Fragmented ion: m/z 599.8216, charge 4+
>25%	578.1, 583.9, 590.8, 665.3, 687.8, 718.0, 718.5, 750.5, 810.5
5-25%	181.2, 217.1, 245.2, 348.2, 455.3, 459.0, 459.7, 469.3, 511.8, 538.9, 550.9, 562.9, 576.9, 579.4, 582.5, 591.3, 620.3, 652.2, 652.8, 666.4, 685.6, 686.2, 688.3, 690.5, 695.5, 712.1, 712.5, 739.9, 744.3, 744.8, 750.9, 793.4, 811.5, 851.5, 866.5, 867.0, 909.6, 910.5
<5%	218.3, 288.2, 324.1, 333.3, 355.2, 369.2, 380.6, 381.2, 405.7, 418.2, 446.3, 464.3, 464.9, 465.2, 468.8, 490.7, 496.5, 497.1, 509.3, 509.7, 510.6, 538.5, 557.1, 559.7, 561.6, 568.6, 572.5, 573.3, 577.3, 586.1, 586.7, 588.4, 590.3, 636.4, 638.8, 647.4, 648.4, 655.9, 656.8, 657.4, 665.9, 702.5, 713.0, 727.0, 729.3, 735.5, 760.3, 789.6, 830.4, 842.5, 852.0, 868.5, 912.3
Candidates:
* M(+15.99)PPSVHPGVVTGQALVDLLNHAK, probability 99%
Monoisotopic mass: 2395.2682 Da
Mass error: -4.5 ppm
Bond coverage: 13 of 22
Protein: fructose-bisphosphate aldolase (AB1Y20_009884, A0AB34K6M5)
Position in protein: 60-82
Protein's organism: Prymnesium parvum
Observed mass: 2395.257 Da
Fragment matches: 217.1 is a2, 245.2 is b2, 348.2 is y6(2+), 355.2 is y3, 469.3 is y4, 578.1 is y17(3+), 579.4 is b12-18(2+), 582.5 is y5, 647.4 is b6-18, 652.2 is b13(2+), 665.3 is b6, 687.8 is b14(2+), 690.5 is y13(2+), 695.5 is y6, 718.0 is y21(3+), 739.9 is y14(2+), 750.5 is y22(3+), 810.5 is y7, 811.5 is y7 M+1, 866.5 is y17(2+), 909.6 is y8, 910.5 is y8 M+1

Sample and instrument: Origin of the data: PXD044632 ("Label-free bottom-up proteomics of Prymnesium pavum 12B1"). Species of origin: Prymnesium parvum. Lyophilized cells lysed in urea/SDS buffer, sonicated, reduced (DTT), alkylated (IAA), trypsin digested; nanoLC C18 (150 mm) 183-min gradient, Orbitrap Fusion positive mode, data-dependent HCD with ion-trap MS2. Sample conditions: strain: 12B1; material: lyophilized cell pellet; extract: tryptic peptides (urea/SDS lysate). Proteins were proteolysed with trypsin. Instrument and fragmentation method: Orbitrap Fusion, CID. Fragment masses are of low resolution, good to about 0.5 m/z.